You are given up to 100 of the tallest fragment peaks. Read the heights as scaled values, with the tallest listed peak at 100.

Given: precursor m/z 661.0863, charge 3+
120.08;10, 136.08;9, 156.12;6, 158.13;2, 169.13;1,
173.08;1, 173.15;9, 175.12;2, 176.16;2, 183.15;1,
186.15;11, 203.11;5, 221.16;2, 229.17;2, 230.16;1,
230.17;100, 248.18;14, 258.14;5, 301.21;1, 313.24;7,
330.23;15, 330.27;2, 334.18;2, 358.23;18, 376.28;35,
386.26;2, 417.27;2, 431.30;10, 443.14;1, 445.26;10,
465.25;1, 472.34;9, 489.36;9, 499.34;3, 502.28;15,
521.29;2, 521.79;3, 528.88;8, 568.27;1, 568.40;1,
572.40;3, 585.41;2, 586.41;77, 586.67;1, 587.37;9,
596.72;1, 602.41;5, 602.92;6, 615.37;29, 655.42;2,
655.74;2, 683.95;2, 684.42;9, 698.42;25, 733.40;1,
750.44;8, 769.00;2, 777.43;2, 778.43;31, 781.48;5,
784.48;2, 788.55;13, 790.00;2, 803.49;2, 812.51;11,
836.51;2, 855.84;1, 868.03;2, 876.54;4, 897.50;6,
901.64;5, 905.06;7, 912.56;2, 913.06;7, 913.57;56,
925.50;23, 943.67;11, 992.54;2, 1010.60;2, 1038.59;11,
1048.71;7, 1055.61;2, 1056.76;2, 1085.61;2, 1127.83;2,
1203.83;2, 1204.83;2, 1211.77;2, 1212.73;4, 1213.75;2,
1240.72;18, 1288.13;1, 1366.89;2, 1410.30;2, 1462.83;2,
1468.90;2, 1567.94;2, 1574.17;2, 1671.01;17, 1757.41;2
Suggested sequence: [TMT6plex]-QSGLYFIK[TMT6plex]PLK[TMT6plex] (confident, 99%)
Mass error: -0.5 ppm
Matched intensity: 65%
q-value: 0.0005
Species: Homo sapiens
Labelled peaks: 230.17 cleaved tag, 586.41 y3+, 376.28 y1+, 778.43 b5+, 615.37 b4+, 698.42 b8++, 925.50 b6+, 358.23 b1+, 502.28 b3+, 330.23 a1+, 1038.59 b7+, 943.67 y4+, 812.51 y10++, 120.08 immonium F, 445.26 b2+, 587.37 a4+, 489.36 y2+, 472.34 y4++, 136.08 immonium Y, 528.88 y5++, 750.44 a5+, 602.92 y6++ 13C, 897.50 a6+, 602.41 y6++, 258.14 internal SGL, 781.48 internal YFIK[TMT6plex], 417.27 a2+, 1204.83 y6+ 13C, 683.95 y7++, 1366.89 y7+, 769.00 y9++, 1056.76 y5+, 655.42 p-NH3+++, 1203.83 y6+, 334.18 internal GLY, 803.49 b10++, 568.40 y3-H2O+

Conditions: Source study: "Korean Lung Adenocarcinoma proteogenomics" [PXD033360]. The sample was sourced from Homo sapiens. Recorded for this sample: material: lung tissue; clinical group: never-smoker lung adenocarcinoma without EGFR or ALK alteration; extract: tryptic peptides, high-pH reversed-phase fraction, global proteome; fraction: 7. The proteins had been digested by trypsin. Fragmentation was carried out by HCD, with Q Exactive as the instrument.